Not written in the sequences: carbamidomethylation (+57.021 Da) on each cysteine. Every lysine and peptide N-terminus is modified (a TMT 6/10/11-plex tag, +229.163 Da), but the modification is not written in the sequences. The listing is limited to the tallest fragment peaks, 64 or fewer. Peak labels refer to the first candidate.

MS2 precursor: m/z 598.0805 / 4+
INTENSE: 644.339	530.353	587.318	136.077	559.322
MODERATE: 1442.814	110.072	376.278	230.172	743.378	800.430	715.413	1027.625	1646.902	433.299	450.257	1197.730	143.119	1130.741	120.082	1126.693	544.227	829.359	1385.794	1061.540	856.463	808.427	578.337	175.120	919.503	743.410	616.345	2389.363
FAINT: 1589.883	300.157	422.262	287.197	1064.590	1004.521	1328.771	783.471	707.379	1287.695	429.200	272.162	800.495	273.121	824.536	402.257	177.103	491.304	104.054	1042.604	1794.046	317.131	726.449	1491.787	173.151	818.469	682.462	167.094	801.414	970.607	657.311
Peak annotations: {"644.34": "b4", "587.32": "b3", "136.08": "Imm-Y", "559.32": "a3", "1442.81": "y13", "110.07": "Imm-H", "376.28": "y1", "230.17": "cleaved tag", "800.43": "b6", "715.41": "a5", "1027.63": "y8", "1646.90": "y15", "450.26": "b2", "1197.73": "y10", "120.08": "Imm-F", "1126.69": "y9", "1385.79": "y12", "1061.54": "b9", "743.41": "b5", "616.35": "a4", "1589.88": "y14", "422.26": "a2", "1004.52": "b8", "1328.77": "y11", "783.47": "y5-NH3", "800.50": "y5", "104.05": "Imm-M", "317.13": "internal GGMA", "726.45": "y4-NH3", "970.61": "y7"}
Putative peptide: GYHGVGFGGMAVGGIGPNRK
Chance of being right: 99%
Elemental formula: C101[13C]8H171N29[15N]2O27S | Error: +1.6 ppm | Protein match: Aspartate aminotransferase family protein (aptA, Q0KEZ8) | Protein positions: 146-165 | Order taken from the database: G1-Y2, G14-I15, G16-R19

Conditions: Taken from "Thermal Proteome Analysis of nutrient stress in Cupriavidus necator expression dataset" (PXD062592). The sample was obtained from Cupriavidus necator H16. The sample: strain: H16; material: cells. Digest: trypsin. Measured on Q Exactive. Multiply charged fragments may be listed at their singly charged m/z, since the data were charge-deconvoluted.